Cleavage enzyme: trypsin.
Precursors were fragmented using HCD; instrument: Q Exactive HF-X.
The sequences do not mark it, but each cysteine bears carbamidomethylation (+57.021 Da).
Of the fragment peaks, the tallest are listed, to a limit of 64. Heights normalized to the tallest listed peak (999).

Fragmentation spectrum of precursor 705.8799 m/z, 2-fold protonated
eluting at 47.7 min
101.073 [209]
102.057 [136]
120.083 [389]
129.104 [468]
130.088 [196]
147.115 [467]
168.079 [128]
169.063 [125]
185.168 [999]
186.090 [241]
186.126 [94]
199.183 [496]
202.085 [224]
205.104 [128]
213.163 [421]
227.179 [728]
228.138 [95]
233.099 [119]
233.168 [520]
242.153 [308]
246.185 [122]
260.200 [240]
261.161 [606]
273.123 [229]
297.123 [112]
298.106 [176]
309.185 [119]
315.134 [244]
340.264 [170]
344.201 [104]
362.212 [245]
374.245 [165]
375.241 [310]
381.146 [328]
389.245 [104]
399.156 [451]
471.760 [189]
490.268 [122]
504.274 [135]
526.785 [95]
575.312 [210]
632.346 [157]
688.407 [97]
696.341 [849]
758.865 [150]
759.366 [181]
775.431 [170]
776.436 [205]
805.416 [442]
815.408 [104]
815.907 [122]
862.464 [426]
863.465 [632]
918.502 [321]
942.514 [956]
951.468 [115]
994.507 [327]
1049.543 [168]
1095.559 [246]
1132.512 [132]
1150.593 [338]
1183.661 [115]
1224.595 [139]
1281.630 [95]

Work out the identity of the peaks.
147.115 = y1 +K, 246.185 = y2 +V, 805.416 = y7, 918.502 = y8 +L, 1049.543 = y9 +M, 1150.593 = y10 +T, 261.161 = b2 +IF, 362.212 = b3 +T, 129.104 = y1-H2O, 130.088 = y1-NH3, 344.201 = b3-H2O, 233.168 = a2, 101.073 = immonium Q, 120.083 = immonium F

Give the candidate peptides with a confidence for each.
IFTMLSQQTDVK
Reliability: 0.99
Another precursor seems to contribute: QGETMSSLADELK/2 at m/z 704.85, with 186.090 = b2, 260.200 = y2, 315.134 = b3, 389.245 = y3, 504.274 = y4, 575.312 = y5, 775.431 = y7, 862.464 = y8